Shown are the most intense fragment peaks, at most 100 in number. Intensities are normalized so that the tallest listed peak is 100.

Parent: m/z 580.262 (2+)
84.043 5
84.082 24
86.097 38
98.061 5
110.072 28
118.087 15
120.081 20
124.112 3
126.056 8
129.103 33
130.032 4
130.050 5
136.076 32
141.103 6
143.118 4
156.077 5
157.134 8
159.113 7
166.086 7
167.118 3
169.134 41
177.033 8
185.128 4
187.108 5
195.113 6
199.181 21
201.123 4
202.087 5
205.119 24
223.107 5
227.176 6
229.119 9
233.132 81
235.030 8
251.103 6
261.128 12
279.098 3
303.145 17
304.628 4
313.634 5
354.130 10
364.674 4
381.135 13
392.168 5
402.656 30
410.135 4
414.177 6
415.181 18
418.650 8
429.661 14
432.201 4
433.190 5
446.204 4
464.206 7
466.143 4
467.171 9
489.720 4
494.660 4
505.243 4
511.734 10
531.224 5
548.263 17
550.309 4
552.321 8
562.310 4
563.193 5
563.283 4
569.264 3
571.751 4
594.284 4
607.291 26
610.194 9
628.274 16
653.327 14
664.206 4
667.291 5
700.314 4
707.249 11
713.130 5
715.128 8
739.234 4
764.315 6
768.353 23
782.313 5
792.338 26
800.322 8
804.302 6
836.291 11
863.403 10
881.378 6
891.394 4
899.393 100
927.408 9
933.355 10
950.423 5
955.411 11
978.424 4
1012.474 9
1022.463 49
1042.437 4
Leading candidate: M[Oxidation]IMDREYSV
Est. probability: 0.99
Mods: oxidation on M1; Formula: C48H78N12O17S2; Cleavages seen: 7 of 8; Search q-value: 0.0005; Source protein: STAG3-like protein 3 (STAG3L3, P0CL85); Protein positions: 95-103; Protein's organism: Homo sapiens; Stretches of unproven order: R5-E6
Annotated peaks: 118.087 y1 +V, 205.119 y2 +S, 653.327 y5 +REY, 768.353 y6 +D, 899.393 y7 +M, 1012.474 y8 +I, 261.128 b2 +M[Oxidation]I, 392.168 b3 +M, 792.338 b6 +DRE, 955.411 b7 +Y, 1042.437 b8 +S, 187.108 y2-H2O, 881.378 y7-H2O, 233.132 a2, 927.408 a7, 548.263 parent-CH4SO(2+), 571.751 parent-NH3(2+), 84.043 immonium E-H2O, 86.097 immonium L/I, 136.076 immonium Y

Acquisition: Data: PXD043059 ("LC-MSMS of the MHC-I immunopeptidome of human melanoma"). Origin (species): Homo sapiens. The peptides were analyzed without enzymatic digestion. Spectra were acquired on orbitrap.